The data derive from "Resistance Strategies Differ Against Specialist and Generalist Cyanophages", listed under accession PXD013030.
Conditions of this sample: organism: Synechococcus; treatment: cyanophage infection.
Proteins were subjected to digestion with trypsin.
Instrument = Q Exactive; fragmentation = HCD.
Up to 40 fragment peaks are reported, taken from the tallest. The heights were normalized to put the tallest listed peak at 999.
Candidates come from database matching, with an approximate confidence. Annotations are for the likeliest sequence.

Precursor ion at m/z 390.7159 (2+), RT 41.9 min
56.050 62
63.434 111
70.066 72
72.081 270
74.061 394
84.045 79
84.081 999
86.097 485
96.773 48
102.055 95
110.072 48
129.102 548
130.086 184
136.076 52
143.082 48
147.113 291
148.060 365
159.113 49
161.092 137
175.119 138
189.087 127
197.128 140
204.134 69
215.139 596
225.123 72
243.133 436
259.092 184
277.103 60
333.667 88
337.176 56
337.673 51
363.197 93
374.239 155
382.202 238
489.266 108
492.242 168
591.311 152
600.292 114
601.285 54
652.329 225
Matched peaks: y1 (147.11); y4 (374.24); y5 (489.27); y6 (652.33); y1-H2O (129.10); y1-NH3 (130.09); precursor-NH3++ (382.20); imm(V) (72.08); imm(K-NH3) (84.08); imm(Y) (136.08)
Leading candidate: KYDAGVK (very strong, 98%)
Modified residues: none
Formula: C35H57N9O11
Error: -0.6 ppm
Bond coverage: 4 of 6